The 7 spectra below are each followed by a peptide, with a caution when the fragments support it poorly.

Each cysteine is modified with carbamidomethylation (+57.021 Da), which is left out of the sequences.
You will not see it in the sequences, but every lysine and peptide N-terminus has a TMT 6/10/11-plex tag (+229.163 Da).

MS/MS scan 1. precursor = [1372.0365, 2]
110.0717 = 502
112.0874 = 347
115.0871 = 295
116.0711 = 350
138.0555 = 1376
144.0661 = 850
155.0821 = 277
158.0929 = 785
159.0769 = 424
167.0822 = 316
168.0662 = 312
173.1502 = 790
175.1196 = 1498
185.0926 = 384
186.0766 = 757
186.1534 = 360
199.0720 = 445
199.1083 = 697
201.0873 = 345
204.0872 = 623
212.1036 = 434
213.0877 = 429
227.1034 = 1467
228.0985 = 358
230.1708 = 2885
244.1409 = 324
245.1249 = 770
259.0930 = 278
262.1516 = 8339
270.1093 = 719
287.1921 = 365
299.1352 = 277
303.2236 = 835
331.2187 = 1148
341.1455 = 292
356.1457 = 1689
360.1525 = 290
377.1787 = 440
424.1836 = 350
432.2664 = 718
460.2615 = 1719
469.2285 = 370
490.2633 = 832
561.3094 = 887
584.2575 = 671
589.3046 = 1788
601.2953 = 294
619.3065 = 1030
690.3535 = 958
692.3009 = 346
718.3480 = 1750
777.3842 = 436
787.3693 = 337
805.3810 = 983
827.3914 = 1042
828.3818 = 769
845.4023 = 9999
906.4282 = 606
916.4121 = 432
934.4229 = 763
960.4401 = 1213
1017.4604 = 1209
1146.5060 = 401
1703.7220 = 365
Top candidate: TEEESET[+79.9663]ESEGS[+79.9663]VDPEELDSR, 50%; alternatively TEEESET[+79.9663]ES[+79.9663]EGSVDPEELDSR, 25%; alternatively TEEESETES[+79.9663]EGS[+79.9663]VDPEELDSR, 20%
Ion assignments (first sequence): R-NH3 immonium 112.0874; y1-NH3+ 158.0929; y1+ 175.1196; internal DP-CO 185.0926; internal PE-CO 199.1083; internal DP 213.0877; internal PE 227.1034; tag ion 230.1708; y2-H2O+ 244.1409; y2-NH3+ 245.1249; internal EE 259.0930; y2+ 262.1516; a1+ 303.2236; b1+ 331.2187; internal PEE 356.1457; y3-NH3+ 360.1525; y3+ 377.1787; a2+ 432.2664; b2+ 460.2615; internal PEEL 469.2285; y4+ 490.2633; a3+ 561.3094; internal PEELD 584.2575; b3+ 589.3046; y5-H2O+ 601.2953; y5+ 619.3065; a4+ 690.3535; b4+ 718.3480; a5+ 777.3842; b5-H2O+ 787.3693; b5+ 805.3810; y7-H2O+ 827.3914; y7-NH3+ 828.3818; y7+ 845.4023; a6+ 906.4282; b6-H2O+ 916.4121; b6+ 934.4229; b7-H3PO4+ 1017.4604; b8-H3PO4+ 1146.5060

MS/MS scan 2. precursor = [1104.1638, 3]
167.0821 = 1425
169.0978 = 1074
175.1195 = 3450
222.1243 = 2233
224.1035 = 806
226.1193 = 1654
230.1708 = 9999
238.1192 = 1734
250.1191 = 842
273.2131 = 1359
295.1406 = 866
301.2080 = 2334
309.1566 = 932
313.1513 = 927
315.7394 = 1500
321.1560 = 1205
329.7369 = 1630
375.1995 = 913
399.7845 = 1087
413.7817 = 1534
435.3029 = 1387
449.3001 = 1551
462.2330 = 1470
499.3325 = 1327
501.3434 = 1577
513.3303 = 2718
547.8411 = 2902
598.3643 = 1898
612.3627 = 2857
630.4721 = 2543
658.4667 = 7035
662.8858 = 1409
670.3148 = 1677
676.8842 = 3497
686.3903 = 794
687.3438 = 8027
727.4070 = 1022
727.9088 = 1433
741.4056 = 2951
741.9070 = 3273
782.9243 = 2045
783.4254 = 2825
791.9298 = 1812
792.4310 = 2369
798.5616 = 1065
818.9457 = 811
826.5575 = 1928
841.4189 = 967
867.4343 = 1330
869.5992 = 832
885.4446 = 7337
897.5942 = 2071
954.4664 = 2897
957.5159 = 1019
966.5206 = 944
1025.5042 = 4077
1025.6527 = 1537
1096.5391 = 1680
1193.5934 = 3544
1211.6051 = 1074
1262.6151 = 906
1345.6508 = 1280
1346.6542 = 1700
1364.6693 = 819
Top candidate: AKPAAQS[+79.9663]EEETATS[+79.9663]PAAS[+79.9663]PTPQSAER, 85%; alternatively AKPAAQS[+79.9663]EEETAT[+79.9663]SPAAS[+79.9663]PTPQSAER, 5%
Formula: C123[13C]8H217N34[15N]2O57P3
Backbone bonds with an ion: 10 of 25
Ion assignments (first sequence): internal PA 169.0978; y1+ 175.1195; internal PQ 226.1193; tag ion 230.1708; a1+ 273.2131; internal PQS-H2O 295.1406; b1+ 301.2080; internal PQS 313.1513; b2++ 329.7369; y3+ 375.1995; b4++ 413.7817; b5++ 449.3001; y4+ 462.2330; b6++ 513.3303; b7-H3PO4++ 547.8411; b8-H3PO4++ 612.3627; a2+ 630.4721; b2+ 658.4667; y6-NH3+ 670.3148; b9-H3PO4++ 676.8842; y6+ 687.3438; b10-H3PO4++ 741.4056; b10-H3PO4++ M+1 741.9070; b11-H3PO4++ 791.9298; b11-H3PO4++ M+1 792.4310; a4+ 798.5616; b4+ 826.5575; y8-H2O+ 867.4343; a5+ 869.5992; y8+ 885.4446; b5+ 897.5942; y9-H3PO4+ 954.4664; y10-H3PO4+ 1025.5042; b6+ 1025.6527; y11-H3PO4+ 1096.5391; y12-H3PO4+ 1193.5934

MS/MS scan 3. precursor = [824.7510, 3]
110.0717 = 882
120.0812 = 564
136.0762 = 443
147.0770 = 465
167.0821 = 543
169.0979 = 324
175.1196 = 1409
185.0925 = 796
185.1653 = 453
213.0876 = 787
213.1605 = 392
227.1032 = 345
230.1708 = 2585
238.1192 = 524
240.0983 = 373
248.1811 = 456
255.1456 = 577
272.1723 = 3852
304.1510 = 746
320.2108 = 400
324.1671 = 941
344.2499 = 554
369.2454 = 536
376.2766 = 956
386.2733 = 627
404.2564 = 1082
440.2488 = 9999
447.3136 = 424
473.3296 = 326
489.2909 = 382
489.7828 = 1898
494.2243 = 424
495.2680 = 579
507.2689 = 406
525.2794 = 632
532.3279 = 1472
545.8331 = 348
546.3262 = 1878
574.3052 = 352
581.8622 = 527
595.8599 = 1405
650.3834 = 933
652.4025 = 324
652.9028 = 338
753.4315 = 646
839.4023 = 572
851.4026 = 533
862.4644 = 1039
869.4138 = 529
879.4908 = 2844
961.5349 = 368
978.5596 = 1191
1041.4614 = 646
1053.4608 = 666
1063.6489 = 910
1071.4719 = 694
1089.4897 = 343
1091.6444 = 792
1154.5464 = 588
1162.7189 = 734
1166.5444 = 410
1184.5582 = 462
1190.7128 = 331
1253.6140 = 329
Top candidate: RPPSPDVIVLSDSEQPSS[+79.9663]PR, 90%; alternatively RPPSPDVIVLSDSEQPS[+79.9663]SPR, 5%
Formula: C100[13C]4H172N28[15N]O38P
Backbone bonds with an ion: 9 of 19
Ion assignments (first sequence): internal PS-H2O 167.0821; y1+ 175.1196; internal PS 185.0925; internal VI-CO 185.1653; internal PD 213.0876; internal VI 213.1605; tag ion 230.1708; y2-NH3+ 255.1456; y2+ 272.1723; b1+ 386.2733; b6++ 440.2488; b7++ 489.7828; internal PPSPD 494.2243; y5-H3PO4+ 525.2794; b8++ 546.3262; b9++ 595.8599; b4-NH3+ 650.3834; b10++ 652.4025; b10++ M+1 652.9028; b12++ 753.4315; b6-NH3+ 862.4644; y8-H3PO4+ 869.4138; b6+ 879.4908; b7-NH3+ 961.5349; b7+ 978.5596; a8+ 1063.6489; y10-H3PO4+ 1071.4719; b8+ 1091.6444; a9+ 1162.7189; y11-H3PO4+ 1184.5582; b9+ 1190.7128

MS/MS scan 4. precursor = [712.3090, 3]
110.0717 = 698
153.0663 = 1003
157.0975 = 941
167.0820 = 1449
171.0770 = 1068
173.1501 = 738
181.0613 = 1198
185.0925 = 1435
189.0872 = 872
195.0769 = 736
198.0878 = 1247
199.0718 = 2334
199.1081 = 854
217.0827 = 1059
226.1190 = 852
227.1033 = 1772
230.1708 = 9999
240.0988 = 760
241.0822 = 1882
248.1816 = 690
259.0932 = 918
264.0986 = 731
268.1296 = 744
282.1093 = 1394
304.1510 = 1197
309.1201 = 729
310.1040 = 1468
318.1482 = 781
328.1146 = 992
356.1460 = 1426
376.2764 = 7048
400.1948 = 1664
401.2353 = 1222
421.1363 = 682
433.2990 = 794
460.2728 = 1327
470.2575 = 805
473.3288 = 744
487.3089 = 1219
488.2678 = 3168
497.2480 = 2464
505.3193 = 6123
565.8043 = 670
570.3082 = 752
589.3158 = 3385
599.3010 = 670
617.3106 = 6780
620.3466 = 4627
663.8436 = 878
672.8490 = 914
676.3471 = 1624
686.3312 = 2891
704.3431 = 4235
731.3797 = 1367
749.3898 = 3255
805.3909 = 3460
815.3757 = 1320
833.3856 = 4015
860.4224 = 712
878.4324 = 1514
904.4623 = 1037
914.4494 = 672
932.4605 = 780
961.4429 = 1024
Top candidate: GGGSESEQS[+79.9663]EEEDEK, 99%
Formula: C76[13C]8H134N19[15N]2O41P
Backbone bonds with an ion: 11 of 14
Ion assignments: internal SE-CO 189.0872; internal SE-H2O 199.0718; internal SE 217.0827; tag ion 230.1708; internal EE-H2O 241.0822; internal EE 259.0932; y1+ 376.2764; b3+ 401.2353; a4+ 460.2728; b4-H2O+ 470.2575; y2-H2O+ 487.3089; b4+ 488.2678; y2+ 505.3193; a5+ 589.3158; b5-H2O+ 599.3010; b5+ 617.3106; y3+ 620.3466; a6+ 676.3471; b6-H2O+ 686.3312; b6+ 704.3431; y4-H2O+ 731.3797; y4+ 749.3898; a7+ 805.3909; b7-H2O+ 815.3757; b7+ 833.3856; y5-H2O+ 860.4224; y5+ 878.4324; b8+ 961.4429

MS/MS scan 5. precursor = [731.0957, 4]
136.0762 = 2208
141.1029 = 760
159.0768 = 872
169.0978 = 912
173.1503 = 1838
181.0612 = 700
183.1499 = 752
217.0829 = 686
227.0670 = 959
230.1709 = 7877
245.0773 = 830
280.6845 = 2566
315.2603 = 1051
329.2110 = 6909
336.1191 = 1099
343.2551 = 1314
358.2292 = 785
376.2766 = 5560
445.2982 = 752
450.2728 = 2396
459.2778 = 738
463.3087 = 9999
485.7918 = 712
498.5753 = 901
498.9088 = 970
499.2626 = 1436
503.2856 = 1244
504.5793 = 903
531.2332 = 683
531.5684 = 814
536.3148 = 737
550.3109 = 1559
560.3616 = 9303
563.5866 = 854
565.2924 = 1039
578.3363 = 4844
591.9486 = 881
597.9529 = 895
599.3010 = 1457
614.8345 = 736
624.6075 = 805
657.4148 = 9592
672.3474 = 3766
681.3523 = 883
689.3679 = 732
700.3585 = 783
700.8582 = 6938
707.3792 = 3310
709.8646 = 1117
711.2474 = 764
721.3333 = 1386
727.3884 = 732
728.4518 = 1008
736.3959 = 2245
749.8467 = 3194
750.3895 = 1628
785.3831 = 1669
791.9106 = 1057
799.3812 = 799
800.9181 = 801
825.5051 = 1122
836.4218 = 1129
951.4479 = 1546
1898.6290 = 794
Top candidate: QKS[+79.9663]DAEEDGVTGSQDEEDSK, 99%
Formula: C107[13C]12H193N27[15N]3O52P
Backbone bonds with an ion: 12 of 19
Ion assignments: internal TG 159.0768; internal ED-CO 217.0829; internal ED-H2O 227.0670; tag ion 230.1709; internal ED 245.0773; b1+ 358.2292; y1+ 376.2766; y2-H2O+ 445.2982; b4-H3PO4++ 450.2728; y2+ 463.3087; b5-H3PO4++ 485.7918; b4++ 499.2626; b6-H3PO4++ 550.3109; y3+ 578.3363; b6++ 599.3010; b7-H3PO4++ 614.8345; b8-H3PO4++ 672.3474; y4-H2O+ 689.3679; b9-H3PO4++ 700.8582; y4+ 707.3792; b8++ 721.3333; b9++ 749.8467; b10-H3PO4++ 750.3895; b10++ 799.3812; b11-H3PO4++ 800.9181; y5+ 836.4218; y6+ 951.4479

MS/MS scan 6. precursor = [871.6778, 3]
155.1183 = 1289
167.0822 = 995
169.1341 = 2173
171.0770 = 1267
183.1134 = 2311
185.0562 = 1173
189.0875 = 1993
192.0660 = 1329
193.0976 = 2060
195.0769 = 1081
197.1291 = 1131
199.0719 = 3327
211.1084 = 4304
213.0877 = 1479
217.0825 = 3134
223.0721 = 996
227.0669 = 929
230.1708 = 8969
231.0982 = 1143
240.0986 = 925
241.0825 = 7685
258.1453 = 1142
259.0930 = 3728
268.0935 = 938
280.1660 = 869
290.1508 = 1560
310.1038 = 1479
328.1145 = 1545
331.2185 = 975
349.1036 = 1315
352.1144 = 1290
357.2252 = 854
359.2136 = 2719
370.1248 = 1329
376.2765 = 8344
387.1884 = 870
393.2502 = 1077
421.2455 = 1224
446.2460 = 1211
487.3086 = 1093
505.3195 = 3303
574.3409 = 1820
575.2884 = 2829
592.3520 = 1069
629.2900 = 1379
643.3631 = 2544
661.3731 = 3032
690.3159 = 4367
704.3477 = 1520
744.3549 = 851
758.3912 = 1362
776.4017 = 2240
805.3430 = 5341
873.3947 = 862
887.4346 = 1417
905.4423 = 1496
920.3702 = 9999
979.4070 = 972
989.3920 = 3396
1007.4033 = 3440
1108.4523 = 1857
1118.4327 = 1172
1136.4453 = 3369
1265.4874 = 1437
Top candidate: ESEDDDSEEESEEDS[+79.9663]SEK, 70%; alternatively ESEDDDSEEESEEDSS[+79.9663]EK, 25%
Ion assignments (first sequence): internal SE-CO 189.0875; internal SE-H2O 199.0719; internal SE 217.0825; tag ion 230.1708; internal EE-CO 231.0982; internal EE-H2O 241.0825; internal EE 259.0930; a1+ 331.2185; b1+ 359.2136; y1+ 376.2765; b2+ 446.2460; y2-H2O+ 487.3086; y2+ 505.3195; y3-H2O+ 574.3409; b3+ 575.2884; y3+ 592.3520; y4-H3PO4+ 661.3731; b4+ 690.3159; y5-H3PO4+ 776.4017; b5+ 805.3430; y6-H3PO4+ 905.4423; b6+ 920.3702; a7+ 979.4070; b7-H2O+ 989.3920; b7+ 1007.4033; a8+ 1108.4523; b8-H2O+ 1118.4327; b8+ 1136.4453; b9+ 1265.4874

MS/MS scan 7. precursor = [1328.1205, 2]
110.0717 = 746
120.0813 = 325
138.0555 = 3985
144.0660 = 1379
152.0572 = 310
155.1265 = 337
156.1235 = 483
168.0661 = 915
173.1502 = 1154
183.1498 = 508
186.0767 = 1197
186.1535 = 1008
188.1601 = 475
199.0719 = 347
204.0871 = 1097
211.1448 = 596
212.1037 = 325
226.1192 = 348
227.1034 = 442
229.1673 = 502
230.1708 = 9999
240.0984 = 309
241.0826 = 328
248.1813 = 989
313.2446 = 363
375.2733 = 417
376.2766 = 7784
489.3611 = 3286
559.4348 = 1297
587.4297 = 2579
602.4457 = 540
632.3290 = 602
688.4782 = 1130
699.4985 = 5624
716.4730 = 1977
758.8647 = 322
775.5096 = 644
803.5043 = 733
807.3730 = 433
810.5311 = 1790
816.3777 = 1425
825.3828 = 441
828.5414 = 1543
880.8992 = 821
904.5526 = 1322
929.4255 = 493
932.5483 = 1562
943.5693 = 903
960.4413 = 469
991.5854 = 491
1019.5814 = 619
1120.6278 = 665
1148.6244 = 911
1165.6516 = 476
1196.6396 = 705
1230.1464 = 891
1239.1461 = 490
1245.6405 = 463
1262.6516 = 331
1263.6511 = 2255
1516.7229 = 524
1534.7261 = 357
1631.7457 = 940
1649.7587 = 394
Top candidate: KESESEDS[+79.9663]S[+79.9663]DDEPLIK, 99%
Formula: C97[13C]12H180N21[15N]3O47P2
Backbone bonds with an ion: 13 of 15
Ion assignments: internal PL-CO 183.1498; internal PL 211.1448; internal EP 227.1034; tag ion 230.1708; y1+ 376.2766; y2+ 489.3611; a1+ 559.4348; b1+ 587.4297; y3+ 602.4457; a2+ 688.4782; y4+ 699.4985; b2+ 716.4730; a3+ 775.5096; b3+ 803.5043; y5-H2O+ 810.5311; y5+ 828.5414; a4+ 904.5526; b4+ 932.5483; y6+ 943.5693; a5+ 991.5854; b5+ 1019.5814; a6+ 1120.6278; b6+ 1148.6244; b7-H2O+ 1245.6405; b7+ 1263.6511

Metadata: The sample originates from Mus musculus. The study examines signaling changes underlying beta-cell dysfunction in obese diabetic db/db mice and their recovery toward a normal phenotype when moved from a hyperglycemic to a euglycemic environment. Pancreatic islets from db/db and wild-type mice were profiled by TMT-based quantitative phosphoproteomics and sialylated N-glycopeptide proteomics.